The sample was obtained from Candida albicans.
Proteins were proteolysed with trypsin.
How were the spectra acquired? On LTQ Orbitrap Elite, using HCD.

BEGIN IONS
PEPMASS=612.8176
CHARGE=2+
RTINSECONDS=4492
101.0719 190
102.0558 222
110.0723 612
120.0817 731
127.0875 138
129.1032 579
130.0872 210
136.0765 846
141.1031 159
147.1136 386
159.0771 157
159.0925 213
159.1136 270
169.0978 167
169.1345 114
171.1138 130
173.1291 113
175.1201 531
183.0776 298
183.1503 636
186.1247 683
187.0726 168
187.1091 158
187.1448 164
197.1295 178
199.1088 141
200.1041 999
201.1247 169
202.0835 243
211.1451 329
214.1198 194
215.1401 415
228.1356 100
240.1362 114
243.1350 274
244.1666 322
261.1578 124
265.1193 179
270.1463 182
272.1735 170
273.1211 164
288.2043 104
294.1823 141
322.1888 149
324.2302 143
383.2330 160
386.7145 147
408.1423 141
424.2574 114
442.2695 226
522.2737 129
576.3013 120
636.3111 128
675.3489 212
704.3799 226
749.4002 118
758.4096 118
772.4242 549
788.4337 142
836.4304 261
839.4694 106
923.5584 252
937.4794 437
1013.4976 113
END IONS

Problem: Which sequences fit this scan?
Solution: SSITSLNAEFR (99%)

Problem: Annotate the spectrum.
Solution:
102.0558: immonium E
120.0817: immonium F
175.1201: y1
270.1463: b3-H2O
322.1888: y2
522.2737: y4
636.3111: y5
749.4002: y6
836.4304: y7
937.4794: y8

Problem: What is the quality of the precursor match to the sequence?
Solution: Error +4.9 ppm vs. calculated m/z 612.8146.

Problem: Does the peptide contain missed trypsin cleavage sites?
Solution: It has none.

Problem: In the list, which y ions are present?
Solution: y1, y2, y4, y5, y6, y7 and y8.